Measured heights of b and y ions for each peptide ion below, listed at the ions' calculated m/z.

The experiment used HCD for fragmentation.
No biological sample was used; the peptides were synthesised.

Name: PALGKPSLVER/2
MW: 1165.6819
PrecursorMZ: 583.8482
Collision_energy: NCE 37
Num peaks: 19
169.0972 55 b2+
175.1190 15 y1+
282.1812 11 b3+
304.1616 2 y2+
339.2027 5 b4+
350.7030 3 y6++
403.2299 2 y3+
414.7505 2 y7++
443.2613 1 y8++
467.2976 4 b5+
499.8033 4 y9++
516.3140 2 y4+
535.3218 4 y10++
603.3461 4 y5+
700.3988 100 y6+
828.4938 7 y7+
885.5153 34 y8+
998.5993 17 y9+
1069.6365 8 y10+

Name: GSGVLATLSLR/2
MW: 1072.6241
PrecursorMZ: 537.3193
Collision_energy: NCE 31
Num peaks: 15
145.0608 5 b2+
175.1190 5 y1+
202.0822 5 b3+
288.2030 2 y2+
301.1506 20 b4+
375.2350 10 y3+
387.2476 3 y7++
414.2347 6 b5+
485.2718 2 b6+
488.3191 12 y4+
589.3668 42 y5+
660.4039 82 y6+
773.4880 100 y7+
872.5564 3 y8+
929.5778 5 y9+

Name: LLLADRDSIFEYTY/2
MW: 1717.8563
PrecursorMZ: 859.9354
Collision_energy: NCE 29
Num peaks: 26
182.0812 29 y1+
227.1754 42 b2+
283.1288 98 y2+
340.2595 10 b3+
411.2966 2 b4+
442.7455 3 b8++
446.1922 15 y3+
499.2875 5 b9++
572.8217 10 b10++
575.2347 2 y4+
637.3430 28 b11++
682.4246 4 b6+
718.8746 3 b12++
722.3032 2 y5+
769.3985 15 b13++
797.4516 5 b7+
884.4836 13 b8+
997.5677 54 b9+
1144.6361 42 b10+
1193.5474 2 y9+
1273.6787 100 b11+
1308.5742 3 y10+
1379.6113 7 y11+
1436.7421 37 b12+
1492.6954 8 y12+
1537.7897 2 b13+

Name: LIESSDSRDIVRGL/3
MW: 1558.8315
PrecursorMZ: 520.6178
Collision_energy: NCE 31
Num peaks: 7
227.1754 9 b2+
458.2722 13 y8++
557.3770 2 y5+
559.3016 3 y10++
602.8177 19 y11++
667.3389 100 y12++
723.8810 17 y13++

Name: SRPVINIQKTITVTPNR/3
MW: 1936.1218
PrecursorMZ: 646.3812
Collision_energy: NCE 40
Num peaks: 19
175.1190 73 y1+
244.1404 13 b2+
386.2146 23 y3+
390.7400 3 b7++
440.2616 57 b4+
487.2623 20 y4+
553.3456 37 b5+
569.3406 10 b10++
586.3307 23 y5+
667.3886 100 b6+
687.3784 57 y6+
780.4727 23 b7+
800.4625 40 y7+
901.5101 57 y8+
908.5312 23 b8+
925.5522 10 y16++
1029.6051 23 y9+
1036.6262 7 b9+
1157.6637 3 y10+

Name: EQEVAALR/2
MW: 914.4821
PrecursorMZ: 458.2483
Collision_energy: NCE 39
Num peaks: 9
175.1190 55 y1+
258.1085 8 b2+
288.2030 17 y2+
359.2401 38 y3+
387.1510 1 b3+
430.2773 100 y4+
529.3456 50 y5+
658.3882 61 y6+
786.4468 1 y7+

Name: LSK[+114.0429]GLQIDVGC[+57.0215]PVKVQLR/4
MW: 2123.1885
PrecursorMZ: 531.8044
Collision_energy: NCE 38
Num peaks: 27
175.1190 16 y1+
201.1234 14 b2+
288.2030 5 y2+
307.1870 3 b5++
322.2161 3 y5++
371.2163 1 b6++
416.2616 15 y3+
420.2767 34 y7++
443.2613 7 b3+
485.2718 1 b8++
500.2827 22 b4+
515.3300 27 y4+
528.8028 24 y9++
542.3116 4 y14+++
578.3370 23 y10++
613.3668 13 b5+
635.8505 27 y11++
643.4250 38 y5+
692.3925 10 y12++
741.4254 13 b6+
742.4934 10 y6+
839.5461 100 y7+
969.5364 2 b8+
999.5768 6 y8+
1056.5983 19 y9+
1155.6666 2 y10+
1270.6936 2 y11+

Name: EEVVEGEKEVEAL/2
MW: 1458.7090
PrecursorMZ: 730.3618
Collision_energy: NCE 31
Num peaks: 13
132.1019 39 y1+
203.1390 50 y2+
259.0925 100 b2+
358.1609 64 b3+
457.2293 9 b4+
688.3876 12 y6+
874.4517 26 y8+
900.4309 18 b8+
1003.4942 28 y9+
1029.4735 19 b9+
1102.5626 26 y10+
1201.6311 13 y11+
1257.5845 14 b11+

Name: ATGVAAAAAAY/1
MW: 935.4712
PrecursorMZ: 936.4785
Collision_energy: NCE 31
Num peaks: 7
253.1183 10 y2+
329.1819 33 b4+
400.2191 53 b5+
471.2562 96 b6+
542.2933 96 b7+
613.3304 100 b8+
684.3675 52 b9+

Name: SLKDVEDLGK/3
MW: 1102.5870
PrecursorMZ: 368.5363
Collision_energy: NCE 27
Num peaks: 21
147.1128 26 y1+
159.1128 4 y3++
201.1234 40 b2+
204.1343 100 y2+
216.6263 1 y4++
222.6263 4 b4++
317.2183 66 y3+
329.2183 5 b3+
336.6818 3 b6++
394.1953 3 b7++
432.2453 80 y4+
444.2453 88 b4+
452.2427 35 y8++
508.7848 7 y9++
543.3137 46 b5+
561.2878 24 y5+
660.3563 10 y6+
672.3563 4 b6+
775.3832 28 y7+
787.3832 10 b7+
903.4782 1 y8+

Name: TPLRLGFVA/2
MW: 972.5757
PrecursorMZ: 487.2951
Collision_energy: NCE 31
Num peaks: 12
189.1234 23 y2+
199.1077 3 b2+
319.7029 7 b6++
393.2371 12 b7++
436.7713 14 y8++
468.2929 7 b4+
638.3984 24 b6+
662.3984 5 y6+
775.4825 27 y7+
785.4669 100 b7+
872.5353 16 y8+
884.5353 9 b8+

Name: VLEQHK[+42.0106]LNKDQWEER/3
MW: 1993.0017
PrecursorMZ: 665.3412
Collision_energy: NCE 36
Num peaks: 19
175.1190 44 y1+
213.1598 43 b2+
304.1616 40 y2+
433.2041 14 y3+
495.7356 28 y7++
607.3198 9 b5+
619.2834 54 y4+
624.3408 13 b10++
694.3519 30 y10++
747.3420 100 y5+
762.8813 64 y11++
777.4254 7 b6+
862.3690 66 y6+
891.4319 37 y13++
947.9739 23 y14++
990.4639 14 y7+
1104.5068 61 y8+
1217.5909 66 y9+
1387.6964 28 y10+